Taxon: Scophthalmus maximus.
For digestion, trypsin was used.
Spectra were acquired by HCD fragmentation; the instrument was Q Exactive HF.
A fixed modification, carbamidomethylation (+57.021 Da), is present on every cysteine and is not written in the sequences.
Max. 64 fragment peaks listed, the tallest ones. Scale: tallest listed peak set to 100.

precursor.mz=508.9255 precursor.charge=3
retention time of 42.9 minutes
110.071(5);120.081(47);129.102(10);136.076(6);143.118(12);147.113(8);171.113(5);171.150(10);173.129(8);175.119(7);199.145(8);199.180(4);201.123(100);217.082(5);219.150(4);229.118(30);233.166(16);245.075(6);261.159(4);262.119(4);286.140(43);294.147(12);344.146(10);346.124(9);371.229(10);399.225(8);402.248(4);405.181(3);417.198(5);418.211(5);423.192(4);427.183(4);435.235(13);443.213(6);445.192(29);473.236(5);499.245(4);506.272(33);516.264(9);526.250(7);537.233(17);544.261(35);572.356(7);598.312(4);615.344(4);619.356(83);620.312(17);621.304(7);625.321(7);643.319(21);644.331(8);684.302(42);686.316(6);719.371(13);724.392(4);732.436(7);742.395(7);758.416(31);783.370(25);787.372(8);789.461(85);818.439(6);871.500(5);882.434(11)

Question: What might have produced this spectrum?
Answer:
1. VTDEVVVVFNEM(ox)K (confidence 99%)

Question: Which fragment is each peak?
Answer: 120.08 is Imm-F | 129.10 is y1-H2O | 147.11 is y1 | 173.13 is a2 | 201.12 is b2 | 294.15 is y2 | 344.15 is int DEV | 346.12 is int TDE | 405.18 is y3-H2O | 417.20 is a4 | 423.19 is y3 | 427.18 is b4-H2O | 443.21 is int DEVV | 445.19 is b4 | 473.24 is y4-CH4SO | 516.26 is a5 | 526.25 is b5-H2O | 537.23 is y4 | 544.26 is b5 | 625.32 is b6-H2O | 684.30 is y5 | 719.37 is y6-CH4SO | 724.39 is b7-H2O | 742.40 is b7 | 783.37 is y6 | 818.44 is y7-CH4SO | 882.43 is y7

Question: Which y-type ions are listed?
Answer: y1, y2, y3, y4, y5, y6 and y7.

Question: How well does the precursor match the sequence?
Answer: m/z calculated: 508.9253. Resulting error: +0.3 ppm.